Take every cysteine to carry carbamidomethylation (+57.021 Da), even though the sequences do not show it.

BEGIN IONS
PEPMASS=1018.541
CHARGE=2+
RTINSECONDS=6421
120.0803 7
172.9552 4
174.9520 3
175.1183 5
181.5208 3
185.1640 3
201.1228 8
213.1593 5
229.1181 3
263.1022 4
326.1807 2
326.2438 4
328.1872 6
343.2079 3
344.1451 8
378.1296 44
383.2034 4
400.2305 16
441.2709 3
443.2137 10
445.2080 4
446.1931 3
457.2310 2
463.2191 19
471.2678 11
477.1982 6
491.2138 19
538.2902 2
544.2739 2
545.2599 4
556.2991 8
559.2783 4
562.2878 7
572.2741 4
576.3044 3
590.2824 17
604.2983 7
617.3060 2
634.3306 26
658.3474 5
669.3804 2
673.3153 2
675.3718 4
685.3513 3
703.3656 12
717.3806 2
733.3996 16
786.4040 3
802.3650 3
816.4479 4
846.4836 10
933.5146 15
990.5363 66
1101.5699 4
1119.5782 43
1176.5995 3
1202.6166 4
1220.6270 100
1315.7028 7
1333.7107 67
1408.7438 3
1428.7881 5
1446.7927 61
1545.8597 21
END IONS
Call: FDDIVLLTEGSLVYAGPAR
Est. probability: 0.99
Modifications: none
Molecular formula: C93H146N22O29
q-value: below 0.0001
Protein's organism: Pisum sativum
Neutral mass: 2035.067 Da
Order not fixed by the main ion series: F1-D2, P17-A18
Fragment annotation: immonium F (120.08), y1 (175.12), internal-IV-CO (185.16), internal-SL (201.12), internal-IV (213.16), internal-DI (229.12), b2 (263.10), y3-NH3 (326.18), internal-IVL (326.24), internal-DIV (328.19), y3 (343.21), internal-DDI (344.15), b3 (378.13), y4-NH3 (383.20), y4 (400.23), internal-DIVL (441.27), internal-DDIV (443.21), a4 (463.22), y5 (471.27), b4 (491.21), a5 (562.29), b5-H2O (572.27), b5 (590.28), y6-NH3 (617.31), y6 (634.33), y13-H2O++ (658.35), a6 (675.37), b6-H2O (685.35), b6 (703.37), y7 (733.40), b7 (816.45), y8 (846.48), y9 (933.51), y10 (990.54), y11-H2O (1101.57), y11 (1119.58), y12-H2O (1202.62), y12 (1220.63), y13-H2O (1315.70), y13 (1333.71), y14-H2O (1428.79), y14 (1446.79), y15 (1545.86)

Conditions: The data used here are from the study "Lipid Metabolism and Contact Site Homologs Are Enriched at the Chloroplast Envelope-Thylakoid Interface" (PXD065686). The sample derives from Lathyrus oleraceus. Conditions of this sample: material: chloroplast membrane fraction; extract: sucrose gradient membrane fraction, in-gel tryptic digest. The protease used was trypsin. Acquisition was done on Orbitrap Eclipse.